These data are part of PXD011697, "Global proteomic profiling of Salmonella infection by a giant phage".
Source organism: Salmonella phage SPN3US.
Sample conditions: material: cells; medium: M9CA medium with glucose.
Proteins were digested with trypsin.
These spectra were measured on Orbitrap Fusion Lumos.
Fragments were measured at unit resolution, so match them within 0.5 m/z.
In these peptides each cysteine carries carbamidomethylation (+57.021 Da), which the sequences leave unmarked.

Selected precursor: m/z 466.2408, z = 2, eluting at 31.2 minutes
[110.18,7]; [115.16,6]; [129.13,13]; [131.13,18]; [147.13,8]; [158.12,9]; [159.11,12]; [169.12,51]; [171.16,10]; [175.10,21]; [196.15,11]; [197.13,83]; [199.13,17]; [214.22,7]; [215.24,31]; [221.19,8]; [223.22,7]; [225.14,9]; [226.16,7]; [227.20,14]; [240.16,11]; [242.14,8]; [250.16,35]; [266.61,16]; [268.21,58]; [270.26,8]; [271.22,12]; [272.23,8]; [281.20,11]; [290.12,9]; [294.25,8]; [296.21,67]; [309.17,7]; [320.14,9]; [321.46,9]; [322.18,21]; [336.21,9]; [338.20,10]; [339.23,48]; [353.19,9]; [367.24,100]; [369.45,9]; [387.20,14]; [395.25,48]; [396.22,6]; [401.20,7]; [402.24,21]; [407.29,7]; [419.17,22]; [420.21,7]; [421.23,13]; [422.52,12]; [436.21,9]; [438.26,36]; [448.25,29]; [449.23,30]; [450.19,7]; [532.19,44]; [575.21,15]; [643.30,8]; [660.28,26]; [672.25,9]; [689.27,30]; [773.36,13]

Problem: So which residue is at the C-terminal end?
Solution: That is arginine (R).

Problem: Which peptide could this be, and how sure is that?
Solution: SALQHGYR [0.99]

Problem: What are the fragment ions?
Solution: 175.10 = y1+, 338.20 = y2+, 395.25 = y3+, 532.19 = y4+, 266.61 = y4++, 660.28 = y5+, 773.36 = y6+, 387.20 = y6++, 159.11 = b2+, 158.12 = y1-NH3+, 320.14 = y2-H2O+, 643.30 = y5-NH3+, 131.13 = a2+, 110.18 = imm. H, 396.22 = y3+ isotope

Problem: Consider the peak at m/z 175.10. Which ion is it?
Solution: m/z 175.10 is assigned as y1+, that is, the last residue (R), charge 1+.

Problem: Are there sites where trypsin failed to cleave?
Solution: Missed cleavages: none.

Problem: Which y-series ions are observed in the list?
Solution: y1, y2, y3, y4, y5 and y6.

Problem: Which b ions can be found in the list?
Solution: b2.